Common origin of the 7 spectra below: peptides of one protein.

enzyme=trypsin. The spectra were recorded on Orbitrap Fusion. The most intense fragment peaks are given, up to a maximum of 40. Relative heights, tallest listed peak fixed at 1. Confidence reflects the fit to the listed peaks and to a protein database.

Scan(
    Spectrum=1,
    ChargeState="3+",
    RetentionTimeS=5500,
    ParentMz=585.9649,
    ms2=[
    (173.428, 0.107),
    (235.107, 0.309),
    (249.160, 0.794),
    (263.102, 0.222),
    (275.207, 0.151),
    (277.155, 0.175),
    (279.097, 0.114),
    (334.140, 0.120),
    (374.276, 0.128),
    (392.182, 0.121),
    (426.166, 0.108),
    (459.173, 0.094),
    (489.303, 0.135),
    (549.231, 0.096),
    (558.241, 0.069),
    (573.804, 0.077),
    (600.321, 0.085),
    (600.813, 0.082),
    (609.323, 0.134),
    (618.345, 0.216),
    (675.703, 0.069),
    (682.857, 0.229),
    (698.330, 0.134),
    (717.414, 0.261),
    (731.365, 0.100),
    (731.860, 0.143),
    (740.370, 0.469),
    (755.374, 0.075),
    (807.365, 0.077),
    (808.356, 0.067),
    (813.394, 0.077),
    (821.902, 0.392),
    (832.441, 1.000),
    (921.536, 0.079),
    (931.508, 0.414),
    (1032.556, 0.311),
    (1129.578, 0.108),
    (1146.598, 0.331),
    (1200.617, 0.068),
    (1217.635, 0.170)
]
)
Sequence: IYDFANTVDVEDVKK
Match confidence: very high
Peak labels: internal DF-CO at 235.107; a2 at 249.160; internal DF at 263.102; y2 at 275.207; b2 at 277.155; internal YD at 279.097; internal DFA at 334.140; y3 at 374.276; b3 at 392.182; internal YDF at 426.166; internal DVED at 459.173; y4 at 489.303; y10^2 at 573.804; y11-H2O^2 at 600.321; y11-NH3^2 at 600.813; y11^2 at 609.323; y5 at 618.345; y12^2 at 682.857; y6 at 717.414; y13-H2O^2 at 731.365; y13-NH3^2 at 731.860; y13^2 at 740.370; b7-H2O at 807.365; b7-NH3 at 808.356; y14-NH3^2 at 813.394; y14^2 at 821.902; y7 at 832.441; y8 at 931.508; y9 at 1032.556; y10-NH3 at 1129.578; y10 at 1146.598; y11-NH3 at 1200.617; y11 at 1217.635

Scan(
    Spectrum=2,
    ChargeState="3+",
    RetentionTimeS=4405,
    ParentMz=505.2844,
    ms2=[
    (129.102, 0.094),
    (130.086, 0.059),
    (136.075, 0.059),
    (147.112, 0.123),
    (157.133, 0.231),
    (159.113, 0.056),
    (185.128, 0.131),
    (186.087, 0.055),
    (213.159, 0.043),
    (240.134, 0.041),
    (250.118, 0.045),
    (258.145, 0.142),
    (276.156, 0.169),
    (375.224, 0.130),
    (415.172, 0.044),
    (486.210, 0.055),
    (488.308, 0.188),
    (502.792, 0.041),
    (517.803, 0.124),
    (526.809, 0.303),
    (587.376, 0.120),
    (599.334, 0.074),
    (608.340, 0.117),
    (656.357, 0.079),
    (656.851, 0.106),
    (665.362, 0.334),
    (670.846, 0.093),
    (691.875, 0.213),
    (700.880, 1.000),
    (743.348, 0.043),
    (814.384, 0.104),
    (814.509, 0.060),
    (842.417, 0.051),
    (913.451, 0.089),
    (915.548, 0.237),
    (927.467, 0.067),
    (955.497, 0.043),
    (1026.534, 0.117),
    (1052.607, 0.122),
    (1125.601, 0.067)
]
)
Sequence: IANYHTNIVLVEK
Match confidence: very high
Peak labels: y1-H2O at 129.102; y1-NH3 at 130.086; imm Y at 136.075; y1 at 147.112; a2 at 157.133; b2 at 185.128; internal AN at 186.087; internal IV at 213.159; y2-H2O at 258.145; y2 at 276.156; y3 at 375.224; internal NYH at 415.172; internal ANYH at 486.210; y4 at 488.308; y9-H2O^2 at 517.803; y9^2 at 526.809; y5 at 587.376; y10-H2O^2 at 599.334; y10^2 at 608.340; y11-H2O^2 at 656.357; y11-NH3^2 at 656.851; y11^2 at 665.362; y12-H2O^2 at 691.875; y12^2 at 700.880; b7 at 814.384; y7 at 814.509; y8 at 915.548; b8 at 927.467; b9 at 1026.534; y9 at 1052.607

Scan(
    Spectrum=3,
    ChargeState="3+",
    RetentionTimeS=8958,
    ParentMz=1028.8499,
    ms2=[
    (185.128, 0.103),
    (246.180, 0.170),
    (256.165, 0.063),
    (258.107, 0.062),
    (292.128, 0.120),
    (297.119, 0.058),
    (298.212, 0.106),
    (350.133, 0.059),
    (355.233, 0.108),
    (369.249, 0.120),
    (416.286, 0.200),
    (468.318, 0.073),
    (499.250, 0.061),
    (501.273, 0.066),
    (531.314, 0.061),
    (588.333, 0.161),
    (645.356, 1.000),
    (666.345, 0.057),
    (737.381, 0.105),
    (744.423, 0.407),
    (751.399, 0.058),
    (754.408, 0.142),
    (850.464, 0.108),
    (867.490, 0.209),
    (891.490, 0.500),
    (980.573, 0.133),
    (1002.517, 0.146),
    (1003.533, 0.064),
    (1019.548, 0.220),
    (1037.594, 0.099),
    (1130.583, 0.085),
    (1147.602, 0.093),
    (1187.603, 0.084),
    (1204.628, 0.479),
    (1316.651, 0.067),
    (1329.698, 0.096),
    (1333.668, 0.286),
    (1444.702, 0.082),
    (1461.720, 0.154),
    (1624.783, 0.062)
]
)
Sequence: IALAVDNGILGYEMYQEGQQFVGGDGIVK
Match confidence: very high
Peak labels: b2 at 185.128; y2 at 246.180; internal ALA at 256.165; internal QE at 258.107; internal YQ at 292.128; b3 at 298.212; internal GYE at 350.133; internal ALAV at 355.233; b4 at 369.249; y4 at 416.286; b5 at 468.318; y10-H2O^2 at 501.273; y5 at 531.314; y6 at 588.333; y7 at 645.356; b8-NH3 at 737.381; y8 at 744.423; b8 at 754.408; b9-NH3 at 850.464; b9 at 867.490; y9 at 891.490; b10 at 980.573; y10-NH3 at 1002.517; y10 at 1019.548; b11 at 1037.594; y11-NH3 at 1130.583; y11 at 1147.602; y12-NH3 at 1187.603; y12 at 1204.628; y13-NH3 at 1316.651; b13 at 1329.698; y13 at 1333.668; y14-NH3 at 1444.702; y14 at 1461.720; y15 at 1624.783

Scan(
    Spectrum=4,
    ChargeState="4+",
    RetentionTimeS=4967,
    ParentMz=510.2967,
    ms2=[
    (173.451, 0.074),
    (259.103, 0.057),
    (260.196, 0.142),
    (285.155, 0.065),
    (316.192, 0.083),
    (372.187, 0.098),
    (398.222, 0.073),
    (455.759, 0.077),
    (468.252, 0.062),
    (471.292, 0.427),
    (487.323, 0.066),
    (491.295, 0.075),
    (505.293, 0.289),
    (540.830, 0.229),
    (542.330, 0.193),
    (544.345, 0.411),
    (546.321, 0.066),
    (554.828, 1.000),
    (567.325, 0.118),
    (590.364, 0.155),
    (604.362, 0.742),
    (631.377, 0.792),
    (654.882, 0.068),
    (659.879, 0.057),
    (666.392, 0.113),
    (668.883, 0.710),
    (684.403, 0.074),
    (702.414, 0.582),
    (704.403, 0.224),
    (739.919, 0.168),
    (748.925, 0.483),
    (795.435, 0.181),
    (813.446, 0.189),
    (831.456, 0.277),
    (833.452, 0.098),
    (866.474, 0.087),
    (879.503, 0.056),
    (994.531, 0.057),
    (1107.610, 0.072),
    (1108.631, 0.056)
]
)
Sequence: KTLGAAPDRVVVEASGNIIK
Match confidence: very high
Peak labels: internal SGN at 259.103; y2 at 260.196; internal GNI at 285.155; y6^2 at 316.192; internal SGNI at 372.187; b9^2 at 455.759; b5 at 471.292; y4 at 487.323; b10^2 at 505.293; b6 at 542.330; y5 at 544.345; b11^2 at 554.828; internal PDRVV at 567.325; b12^2 at 604.362; y6 at 631.377; b13-H2O^2 at 659.879; internal PDRVVV at 666.392; b13^2 at 668.883; y7-H2O at 684.403; y7 at 702.414; b14^2 at 704.403; y14-H2O^2 at 739.919; y14^2 at 748.925; y8-H2O at 813.446; y8 at 831.456; b17^2 at 833.452

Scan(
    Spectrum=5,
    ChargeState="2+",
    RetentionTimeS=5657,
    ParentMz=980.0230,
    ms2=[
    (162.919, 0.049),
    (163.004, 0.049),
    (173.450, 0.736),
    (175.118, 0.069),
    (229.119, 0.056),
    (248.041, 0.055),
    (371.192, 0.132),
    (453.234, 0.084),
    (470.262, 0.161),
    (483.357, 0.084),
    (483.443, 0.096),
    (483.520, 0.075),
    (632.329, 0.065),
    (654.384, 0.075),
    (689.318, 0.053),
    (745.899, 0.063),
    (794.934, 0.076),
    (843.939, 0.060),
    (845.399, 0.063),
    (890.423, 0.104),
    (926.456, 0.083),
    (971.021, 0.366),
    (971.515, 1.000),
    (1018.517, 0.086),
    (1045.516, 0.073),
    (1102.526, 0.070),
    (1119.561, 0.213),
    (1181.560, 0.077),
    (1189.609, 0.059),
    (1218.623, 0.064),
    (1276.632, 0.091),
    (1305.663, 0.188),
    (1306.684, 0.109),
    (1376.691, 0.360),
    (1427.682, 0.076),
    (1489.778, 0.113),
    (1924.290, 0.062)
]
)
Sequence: QLEVIASVTKEEQESIR
Match confidence: very high
Peak labels: y1 at 175.118; internal EV at 229.119; b3 at 371.192; b4-NH3 at 453.234; b4 at 470.262; y5 at 632.329; b6 at 654.384; y14^2 at 794.934; y7 at 890.423; precursor-H2O^2 at 971.021; precursor-NH3^2 at 971.515; y8 at 1018.517; y9-NH3 at 1102.526; y9 at 1119.561; y10 at 1218.623; y11 at 1305.663; y12 at 1376.691; y13 at 1489.778

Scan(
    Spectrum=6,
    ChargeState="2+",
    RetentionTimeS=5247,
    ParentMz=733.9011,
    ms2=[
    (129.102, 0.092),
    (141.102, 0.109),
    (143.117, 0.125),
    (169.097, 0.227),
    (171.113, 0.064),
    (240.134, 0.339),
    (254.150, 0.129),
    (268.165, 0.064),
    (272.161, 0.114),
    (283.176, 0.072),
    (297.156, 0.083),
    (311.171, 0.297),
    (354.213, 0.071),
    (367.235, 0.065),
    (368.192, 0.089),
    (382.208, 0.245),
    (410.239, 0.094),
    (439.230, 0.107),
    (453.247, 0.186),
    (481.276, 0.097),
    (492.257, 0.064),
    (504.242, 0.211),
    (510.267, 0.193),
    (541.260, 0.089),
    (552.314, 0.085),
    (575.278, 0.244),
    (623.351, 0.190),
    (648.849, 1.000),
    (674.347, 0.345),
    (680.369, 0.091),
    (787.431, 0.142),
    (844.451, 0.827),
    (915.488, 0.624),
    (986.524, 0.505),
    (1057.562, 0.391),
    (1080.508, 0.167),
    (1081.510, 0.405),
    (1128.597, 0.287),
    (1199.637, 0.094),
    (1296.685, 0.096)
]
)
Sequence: GIPAAAAAGIVAGNADK
Match confidence: very high
Peak labels: y1-H2O at 129.102; internal PA-CO at 141.102; a2 at 143.117; internal PA at 169.097; b2 at 171.113; internal PAA at 240.134; b3 at 268.165; internal PAAA at 311.171; internal PAAAA at 382.208; b5 at 410.239; internal PAAAAA at 453.247; b6 at 481.276; y5 at 504.242; b7 at 552.314; y6 at 575.278; b8 at 623.351; y15^2 at 648.849; y7 at 674.347; b9 at 680.369; y8 at 787.431; y9 at 844.451; y10 at 915.488; y11 at 986.524; y12 at 1057.562; y13 at 1128.597; y14 at 1199.637; y15 at 1296.685

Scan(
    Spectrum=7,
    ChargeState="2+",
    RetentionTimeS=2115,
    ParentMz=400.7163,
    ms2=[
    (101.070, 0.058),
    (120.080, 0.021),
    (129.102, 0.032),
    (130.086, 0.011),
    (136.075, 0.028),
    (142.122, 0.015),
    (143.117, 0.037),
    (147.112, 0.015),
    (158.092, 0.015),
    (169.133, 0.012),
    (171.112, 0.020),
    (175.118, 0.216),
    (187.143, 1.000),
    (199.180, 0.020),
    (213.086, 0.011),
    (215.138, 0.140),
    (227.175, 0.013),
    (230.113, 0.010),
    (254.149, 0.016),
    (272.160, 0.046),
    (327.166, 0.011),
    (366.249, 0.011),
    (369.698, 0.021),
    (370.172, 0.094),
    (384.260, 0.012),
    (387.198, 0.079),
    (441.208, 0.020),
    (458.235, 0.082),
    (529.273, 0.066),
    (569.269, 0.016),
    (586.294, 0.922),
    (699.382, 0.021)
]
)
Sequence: TLGAAPDR
Match confidence: very high
Peak labels: internal LG-CO at 143.117; y1-NH3 at 158.092; internal LG at 171.112; y1 at 175.118; a2 at 187.143; internal PD at 213.086; b2 at 215.138; b3-H2O at 254.149; b3 at 272.160; y3-NH3 at 370.172; y3 at 387.198; y4-NH3 at 441.208; y4 at 458.235; y5 at 529.273; y6-NH3 at 569.269; y6 at 586.294; y7 at 699.382

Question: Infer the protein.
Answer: UPF0597 protein ABID13_002835 (ABID13_002835, A0A3E2VS49, Enterocloster citroniae).

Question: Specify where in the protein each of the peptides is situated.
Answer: KTLGAAPDRVVVEASGNIIK (40-59), TLGAAPDR (41-48), GIPAAAAAGIVAGNADK (74-90), QLEVIASVTKEEQESIR (91-107), IANYHTNIVLVEK (143-155), IYDFANTVDVEDVKK (184-198), IALAVDNGILGYEMYQEGQQFVGGDGIVK (373-401).

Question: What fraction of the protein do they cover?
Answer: 26%, that is 111 of 433 residues.